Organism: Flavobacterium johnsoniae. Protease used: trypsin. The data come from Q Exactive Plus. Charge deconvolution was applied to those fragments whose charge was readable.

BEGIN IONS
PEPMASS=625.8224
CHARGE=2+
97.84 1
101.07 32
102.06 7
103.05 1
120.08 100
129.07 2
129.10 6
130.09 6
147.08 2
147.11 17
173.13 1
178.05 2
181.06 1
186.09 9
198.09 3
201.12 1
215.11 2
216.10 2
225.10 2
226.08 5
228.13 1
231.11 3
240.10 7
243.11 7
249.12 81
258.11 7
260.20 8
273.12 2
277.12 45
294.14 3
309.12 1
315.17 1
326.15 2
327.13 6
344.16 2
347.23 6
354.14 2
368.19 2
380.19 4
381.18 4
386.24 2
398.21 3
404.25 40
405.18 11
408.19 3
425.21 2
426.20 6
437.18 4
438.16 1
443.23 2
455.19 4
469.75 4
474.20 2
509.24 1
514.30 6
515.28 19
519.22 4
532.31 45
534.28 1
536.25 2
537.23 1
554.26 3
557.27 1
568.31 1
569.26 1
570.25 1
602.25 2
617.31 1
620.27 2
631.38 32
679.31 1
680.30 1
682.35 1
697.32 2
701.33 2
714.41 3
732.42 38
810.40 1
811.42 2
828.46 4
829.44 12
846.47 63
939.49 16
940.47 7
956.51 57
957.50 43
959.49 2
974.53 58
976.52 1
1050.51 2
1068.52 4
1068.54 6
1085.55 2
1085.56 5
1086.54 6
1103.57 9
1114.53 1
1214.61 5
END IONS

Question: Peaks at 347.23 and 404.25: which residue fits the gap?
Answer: Delta = 57.02; match: glycine (G) (residue mass 57.02).

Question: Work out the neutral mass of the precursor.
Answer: 1249.630 Da. Working: subtract the proton mass 1.00728 from the m/z, then multiply by 2.

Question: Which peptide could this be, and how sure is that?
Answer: FEQNTVQGSIK 99%

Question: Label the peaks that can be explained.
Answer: 147.11 = y1, 260.20 = y2, 347.23 = y3, 404.25 = y4, 532.31 = y5, 631.38 = y6, 732.42 = y7, 846.47 = y8, 974.53 = y9, 1103.57 = y10, 277.12 = b2, 405.18 = b3, 519.22 = b4, 620.27 = b5, 129.10 = y1-H2O, 130.09 = y1-NH3, 386.24 = y4-H2O, 514.30 = y5-H2O, 515.28 = y5-NH3, 714.41 = y7-H2O, 828.46 = y8-H2O, 829.44 = y8-NH3, 956.51 = y9-H2O, 957.50 = y9-NH3, 1085.56 = y10-H2O, 1086.54 = y10-NH3, 602.25 = b5-H2O, 701.33 = b6-H2O, 249.12 = a2, 617.31 = precursor-NH3^2, 173.13 = int TV-CO, 198.09 = int NT-H2O, 201.12 = int TV, 215.11 = int QN-CO, 216.10 = int NT, 228.13 = int VQ, 240.10 = int EQ-H2O, 243.11 = int QN, 258.11 = int EQ, 273.12 = int QGS, 315.17 = int NTV, 326.15 = int QNT-H2O, 344.16 = int QNT, 443.23 = int QNTV, 101.07 = immonium Q, 102.06 = immonium E, 120.08 = immonium F

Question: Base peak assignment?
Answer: Peak at m/z 120.08, assigned immonium F: the immonium ion of phenylalanine.

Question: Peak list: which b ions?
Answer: b2, b3, b4 and b5.